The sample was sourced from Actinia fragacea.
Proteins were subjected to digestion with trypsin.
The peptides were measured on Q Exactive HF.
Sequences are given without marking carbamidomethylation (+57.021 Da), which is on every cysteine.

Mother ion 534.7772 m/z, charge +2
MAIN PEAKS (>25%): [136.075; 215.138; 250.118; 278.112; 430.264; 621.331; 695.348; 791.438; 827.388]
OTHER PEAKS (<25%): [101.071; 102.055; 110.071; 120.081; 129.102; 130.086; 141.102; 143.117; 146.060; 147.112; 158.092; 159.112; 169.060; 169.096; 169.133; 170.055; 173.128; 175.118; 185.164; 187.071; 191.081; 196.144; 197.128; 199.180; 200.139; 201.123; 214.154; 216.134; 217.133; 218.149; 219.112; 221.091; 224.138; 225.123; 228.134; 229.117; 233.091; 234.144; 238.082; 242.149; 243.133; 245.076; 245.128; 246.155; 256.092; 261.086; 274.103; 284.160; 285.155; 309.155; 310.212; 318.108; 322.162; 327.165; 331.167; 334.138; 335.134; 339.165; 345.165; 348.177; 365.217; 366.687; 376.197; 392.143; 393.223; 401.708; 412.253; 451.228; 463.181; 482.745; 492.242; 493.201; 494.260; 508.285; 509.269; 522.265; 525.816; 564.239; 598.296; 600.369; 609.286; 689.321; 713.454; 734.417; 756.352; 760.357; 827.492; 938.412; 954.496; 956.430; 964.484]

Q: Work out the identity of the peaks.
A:
ion	m/z
y7	791.438
a2	250.118
y5	621.331
immonium Y	136.075
b2	278.112
b3	335.134
y1	175.118
y4	522.265
y6	734.417
immonium F	120.081
y3	393.223
immonium E	102.055
b2-17	261.086
b3-17	318.108
y3-17	376.197
y8	954.496
y1-17	158.092
y2	246.155

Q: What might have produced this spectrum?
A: NYGIVEFAR [high, 99%]
Further peaks fit a co-eluting peptide: IEAFDEFAK/2 at m/z 535.26, with y1 147.112, y2 218.149, b2 243.133, y3 365.217, y4 494.260, y5 609.286, y6 756.352, y7 827.388, y8 956.430